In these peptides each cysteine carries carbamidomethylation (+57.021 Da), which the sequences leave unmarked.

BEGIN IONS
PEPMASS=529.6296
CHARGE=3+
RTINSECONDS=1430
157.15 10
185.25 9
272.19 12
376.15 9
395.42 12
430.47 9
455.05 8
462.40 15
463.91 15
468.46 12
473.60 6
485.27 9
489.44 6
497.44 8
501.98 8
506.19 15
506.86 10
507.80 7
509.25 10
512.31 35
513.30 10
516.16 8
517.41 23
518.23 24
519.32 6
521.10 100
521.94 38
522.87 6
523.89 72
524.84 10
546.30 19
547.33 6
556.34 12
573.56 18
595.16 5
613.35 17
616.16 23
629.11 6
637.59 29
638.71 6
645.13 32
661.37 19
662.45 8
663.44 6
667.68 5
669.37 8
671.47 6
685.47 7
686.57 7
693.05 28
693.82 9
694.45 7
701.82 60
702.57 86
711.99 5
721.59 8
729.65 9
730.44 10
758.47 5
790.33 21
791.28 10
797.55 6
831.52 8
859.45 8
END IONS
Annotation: 521.10 b9++; 523.89 precursor-H2O+++; 701.82 y13++; 512.31 b9-H2O++; 637.59 y12++; 790.33 y8; 661.37 y7; 546.30 y6; 573.56 y11++; 506.19 y14+++; 463.91 b8++; 272.19 y3-NH3; 556.34 b5; 468.46 y13+++; 791.28 y8 iso1; 157.15 a2; 376.15 y4; 185.25 b2; 662.45 y7 iso1; 669.37 b6; 685.47 b13++; 489.44 y5; 547.33 y6 iso1; 797.55 b7; 758.47 y14++
Peptide call: AIEKNLKEDGISAAK (secure, 99%)
Elemental formula: C68H119N19O24 | Calculated mass: 1585.8675 Da | Mass error: -0.4 ppm | Explained intensity: 50% | Bond coverage: 12 of 14 | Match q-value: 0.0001 | Taxon: Mus musculus | Order not shown by the fragments: S12-A13, A14-K15

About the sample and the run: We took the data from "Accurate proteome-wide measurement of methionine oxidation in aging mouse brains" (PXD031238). Material from Mus musculus was analysed. The sample: strain: C57BL/6; material: brain cortex. Protease used: trypsin. Data were collected with CID fragmentation on Orbitrap Fusion Lumos. Fragment m/z values are accurate only to about 0.5.